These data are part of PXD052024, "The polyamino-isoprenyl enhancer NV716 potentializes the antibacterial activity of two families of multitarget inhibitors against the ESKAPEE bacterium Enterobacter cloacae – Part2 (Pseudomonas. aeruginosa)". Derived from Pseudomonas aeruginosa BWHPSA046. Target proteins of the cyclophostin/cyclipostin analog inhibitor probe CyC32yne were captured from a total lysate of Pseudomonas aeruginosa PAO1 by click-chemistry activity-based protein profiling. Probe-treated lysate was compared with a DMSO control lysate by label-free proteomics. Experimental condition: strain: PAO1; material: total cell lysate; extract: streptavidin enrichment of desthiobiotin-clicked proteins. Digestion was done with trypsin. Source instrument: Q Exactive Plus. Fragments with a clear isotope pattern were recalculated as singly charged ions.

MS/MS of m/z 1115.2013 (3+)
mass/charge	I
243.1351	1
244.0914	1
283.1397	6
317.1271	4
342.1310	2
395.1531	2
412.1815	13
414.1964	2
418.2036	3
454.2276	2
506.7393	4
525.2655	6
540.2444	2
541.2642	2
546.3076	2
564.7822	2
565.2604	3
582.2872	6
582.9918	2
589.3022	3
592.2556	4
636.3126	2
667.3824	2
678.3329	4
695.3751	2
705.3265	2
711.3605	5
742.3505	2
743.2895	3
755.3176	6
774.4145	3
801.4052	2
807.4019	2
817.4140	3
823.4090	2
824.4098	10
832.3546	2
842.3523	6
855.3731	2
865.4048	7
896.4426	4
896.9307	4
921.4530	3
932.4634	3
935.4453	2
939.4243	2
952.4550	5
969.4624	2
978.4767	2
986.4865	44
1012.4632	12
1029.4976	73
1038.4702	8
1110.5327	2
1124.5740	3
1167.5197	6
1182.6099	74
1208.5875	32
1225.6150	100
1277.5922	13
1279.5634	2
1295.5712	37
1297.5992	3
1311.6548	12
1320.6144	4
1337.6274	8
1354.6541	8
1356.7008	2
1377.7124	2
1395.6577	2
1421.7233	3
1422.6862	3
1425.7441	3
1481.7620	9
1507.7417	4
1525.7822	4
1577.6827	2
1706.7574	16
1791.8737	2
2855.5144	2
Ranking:
  VGC(cam)FQYSPVEGAPANELGLEPVPDEVK(carb)QDR, probability 0.90
Elemental formula: C145H223N39O50S | Precursor error: -0.2 ppm | Cleavages seen: 16 of 29 | Protein: Ribosomal protein uS12 methylthiotransferase RimO (rimO, Q9I541) | Location: 330-359 | Neutral mass: 3342.582 Da | Order taken from the database: V1-C3, F4-Q5, P8-V9, G11-A12, P13-N15, L17-L19, P23-D24, E25-V26, Q28-R30
Ion assignments: int EL at 243.1351; int NE at 244.0914; int PAN at 283.1397; b3 at 317.1271; int PDE at 342.1310; int PANE at 412.1815; int NELG at 414.1964; y3 at 418.2036; int PVEGA at 454.2276; y8-NH3++ at 506.7393; int PANEL at 525.2655; y9++ at 564.7822; int PANELG at 582.2872; y4 at 589.3022; b5 at 592.2556; b6 at 755.3176; y6 at 817.4140; b7 at 842.3523; y16-NH3++ at 932.4634; y8-NH3 at 1012.4632; y8 at 1029.4976; b9 at 1038.4702; y9-H2O at 1110.5327; b10 at 1167.5197; y10-NH3 at 1208.5875; y10 at 1225.6150; b12 at 1295.5712; y11-NH3 at 1337.6274; y11 at 1354.6541; y13-NH3 at 1507.7417; b15 at 1577.6827; b16 at 1706.7574